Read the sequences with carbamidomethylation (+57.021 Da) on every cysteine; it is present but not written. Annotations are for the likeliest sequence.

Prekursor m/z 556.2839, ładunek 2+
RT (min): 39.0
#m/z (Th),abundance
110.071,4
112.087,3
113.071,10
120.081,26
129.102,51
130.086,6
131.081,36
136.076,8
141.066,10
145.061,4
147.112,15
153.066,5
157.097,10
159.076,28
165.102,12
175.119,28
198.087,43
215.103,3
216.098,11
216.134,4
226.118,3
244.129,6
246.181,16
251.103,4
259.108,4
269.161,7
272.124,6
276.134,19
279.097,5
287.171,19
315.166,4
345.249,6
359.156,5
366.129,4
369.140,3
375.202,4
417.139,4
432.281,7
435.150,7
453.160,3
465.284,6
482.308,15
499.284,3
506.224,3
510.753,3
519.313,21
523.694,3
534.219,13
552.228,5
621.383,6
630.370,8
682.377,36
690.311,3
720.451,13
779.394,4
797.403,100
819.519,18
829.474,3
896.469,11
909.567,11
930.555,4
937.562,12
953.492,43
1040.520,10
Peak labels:
  129.102 y1-H2O
  130.086 y1-NH3
  131.081 a2
  136.076 imm. Y
  141.066 b2-H2O
  145.061 int. SG
  147.112 y1
  157.097 int. GV
  159.076 b2
  198.087 b3-H2O
  215.103 int. VD
  216.098 b3
  226.118 int. SGV-H2O
  244.129 int. SGV
  246.181 y2
  251.103 int. YS
  272.124 int. GVD
  279.097 int. DY
  287.171 a4
  315.166 b4
  345.249 y3
  359.156 int. SGVD
  366.129 int. DYS
  432.281 y4
  453.160 int. DYSS
  519.313 y5
  682.377 y6
  779.394 y7-H2O
  797.403 y7
  896.469 y8
  953.492 y9
  1040.520 y10
Matches:
1. ASGVDYSSVVK 99%
Elemental formula: C48H78N12O18; Share of listed intensity explained: 67%; Bond coverage: 10 of 10; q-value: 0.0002; Precursor neutral mass: 1110.553 Da

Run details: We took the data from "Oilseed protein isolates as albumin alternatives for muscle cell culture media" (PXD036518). Conditions of this sample: organism: Brassica napus; material: rapeseed protein isolate; extract: alkaline extraction, acid precipitation, soluble at pH 7.2, ultrafiltration 3 kDa. Enzyme used for proteolysis: trypsin. Fragmentation: HCD; instrument: Orbitrap Exploris 480.